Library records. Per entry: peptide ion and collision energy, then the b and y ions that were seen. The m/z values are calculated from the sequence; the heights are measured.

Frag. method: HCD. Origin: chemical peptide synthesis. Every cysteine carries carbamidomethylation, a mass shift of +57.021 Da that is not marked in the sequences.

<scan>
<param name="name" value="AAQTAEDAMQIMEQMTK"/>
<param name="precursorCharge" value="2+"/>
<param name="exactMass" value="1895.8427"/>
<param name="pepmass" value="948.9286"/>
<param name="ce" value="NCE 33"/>
<mz_array>1626.7172 1525.6696 1454.6324 1325.5898 1210.5629 1139.5258 1008.4853 880.4267 767.3427 758.3315 636.3021 507.2596 443.2249 379.2010 372.1878 271.1401 248.1605 147.1128 143.0815</mz_array>
<intensity_array>30 31 53 52 35 39 59 60 100 22 60 36 21 29 30 47 35 60 42</intensity_array>
<annotation>"y14" "y13" "y12" "y11" "y10" "y9" "y8" "y7" "y6" "b8" "y5" "y4" "b5" "y3" "b4" "b3" "y2" "y1" "b2"</annotation>
</scan>

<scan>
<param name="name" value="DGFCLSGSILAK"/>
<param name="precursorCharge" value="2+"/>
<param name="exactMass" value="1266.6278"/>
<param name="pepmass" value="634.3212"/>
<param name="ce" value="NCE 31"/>
<mz_array>1121.5295 948.5182 824.3243 788.4876 737.2923 675.4036 593.2388 588.3715 548.2970 531.3501 480.1548 474.7628 444.3181 338.2054 331.2340 320.1241 218.1499 173.0557 147.1128</mz_array>
<intensity_array>5 74 1 62 1 100 1 30 5 4 9 2 13 23 25 37 47 3 84</intensity_array>
<annotation>"b11" "y9" "b8" "y8" "b7" "y7" "b5" "y6" "y10²⁺" "y5" "b4" "y9²⁺" "y4" "y7²⁺" "y3" "b3" "y2" "b2" "y1"</annotation>
</scan>

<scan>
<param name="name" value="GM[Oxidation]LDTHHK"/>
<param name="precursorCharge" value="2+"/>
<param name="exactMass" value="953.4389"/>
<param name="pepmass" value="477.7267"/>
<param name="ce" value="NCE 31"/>
<mz_array>808.3406 750.3893 671.2817 637.3052 534.2228 522.2783 449.2160 421.2306 404.6740 375.6983 319.1562 318.1482 284.1717 205.0641 147.1128</mz_array>
<intensity_array>2 99 3 59 5 46 16 15 7 32 7 7 61 100 27</intensity_array>
<annotation>"b7" "y6" "b6" "y5" "b5" "y4" "y7²⁺" "y3" "b7²⁺" "y6²⁺" "y5²⁺" "b3" "y2" "b2" "y1"</annotation>
</scan>

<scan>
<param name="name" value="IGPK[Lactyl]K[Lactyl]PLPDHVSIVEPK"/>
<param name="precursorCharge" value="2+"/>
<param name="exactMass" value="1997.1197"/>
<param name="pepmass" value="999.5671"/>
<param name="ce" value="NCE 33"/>
<mz_array>1754.9688 1730.9688 1625.9261 1530.8527 1526.8577 1413.7737 1330.7366 1326.7416 1233.6837 1227.6732 1120.5997 943.0251 914.5144 908.5200 878.5346 813.4667 771.4611 765.9299 765.4505 707.3904 672.3926 668.3978 665.8719 614.3402 585.3607 560.8035 472.2766 468.2816 373.2082 268.1656 244.1656 171.1128 147.1128</mz_array>
<intensity_array>9 2 4 13 2 2 100 4 5 4 32 4 12 13 5 1 4 4 4 2 11 21 2 2 2 2 5 17 4 28 45 1 9</intensity_array>
<annotation>"b15" "y14" "b14" "y13" "b13" "b12" "y12" "b11" "y11" "b10" "y10" "y16²⁺" "y15²⁺" "y8" "b7" "b14²⁺" "y7" "y13²⁺" "b6" "b12²⁺" "y6" "b5" "y12²⁺" "b10²⁺" "y5" "y10²⁺" "y4" "b4" "y3" "b3" "y2" "b2" "y1"</annotation>
</scan>

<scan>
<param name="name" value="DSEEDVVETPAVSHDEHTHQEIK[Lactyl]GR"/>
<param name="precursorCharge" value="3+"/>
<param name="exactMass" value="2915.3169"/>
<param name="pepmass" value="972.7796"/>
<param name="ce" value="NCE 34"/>
<mz_array>1645.7677 1421.6768 1306.6498 1177.6073 1121.5460 1072.0118 1040.5483 1007.4905 956.9667 939.5007 872.9217 823.3875 802.4418 779.8715 675.2468 576.1784 461.1514 432.2565 332.1089 232.1404 175.1190</mz_array>
<intensity_array>16 15 15 19 61 52 17 42 100 30 24 44 16 31 29 35 20 15 16 21 51</intensity_array>
<annotation>"y13" "y11" "y10" "y9" "y19²⁺" "y18²⁺" "y8" "y17²⁺" "y16²⁺" "y7" "y14²⁺" "y13²⁺" "y6" "y12²⁺" "b6" "b5" "b4" "y3" "b3" "y2" "y1"</annotation>
</scan>

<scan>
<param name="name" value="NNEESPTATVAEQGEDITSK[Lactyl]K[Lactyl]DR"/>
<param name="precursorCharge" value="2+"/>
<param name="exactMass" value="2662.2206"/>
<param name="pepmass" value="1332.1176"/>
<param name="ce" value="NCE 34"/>
<mz_array>1820.8872 1719.8396 1620.7711 1549.7340 1420.6914 1292.6328 991.5419 878.4578 777.4101 690.3781 574.2103 490.2620 358.1357 290.1459 229.0931 175.1190</mz_array>
<intensity_array>28 43 100 31 33 93 51 46 29 29 33 56 68 26 81 39</intensity_array>
<annotation>"y15" "y14" "y13" "y12" "y11" "y10" "y7" "y6" "y5" "y4" "b5" "y3" "b3" "y2" "b2" "y1"</annotation>
</scan>

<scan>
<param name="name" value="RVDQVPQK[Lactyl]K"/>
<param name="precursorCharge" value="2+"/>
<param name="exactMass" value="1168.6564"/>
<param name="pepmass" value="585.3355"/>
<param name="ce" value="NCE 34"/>
<mz_array>1023.5582 1013.5626 914.4942 823.4421 799.4672 695.3835 671.4086 598.3307 572.3402 512.2827 499.2623 475.2875 371.2037 348.1954 347.2289 299.6690 256.1768 147.1128</mz_array>
<intensity_array>27 2 2 77 5 5 3 100 77 8 38 5 40 3 65 4 3 28</intensity_array>
<annotation>"b8" "y8" "y7" "b7" "y6" "b6" "y5" "b5" "y4" "b8²⁺" "b4" "y3" "b3" "b6²⁺" "y2" "b5²⁺" "b2" "y1"</annotation>
</scan>

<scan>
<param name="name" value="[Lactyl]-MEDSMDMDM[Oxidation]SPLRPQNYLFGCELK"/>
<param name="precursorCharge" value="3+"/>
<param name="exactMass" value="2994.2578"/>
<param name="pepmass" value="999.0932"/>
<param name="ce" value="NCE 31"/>
<mz_array>1231.0546 1143.5503 984.9871 606.2916 572.2788 433.7257 389.2395 333.1115 260.1969 147.1128</mz_array>
<intensity_array>9 2 6 40 7 20 36 7 100 66</intensity_array>
<annotation>"y20²⁺" "y9" "y16²⁺" "y5" "y9²⁺" "y7²⁺" "y3" "b2" "y2" "y1"</annotation>
</scan>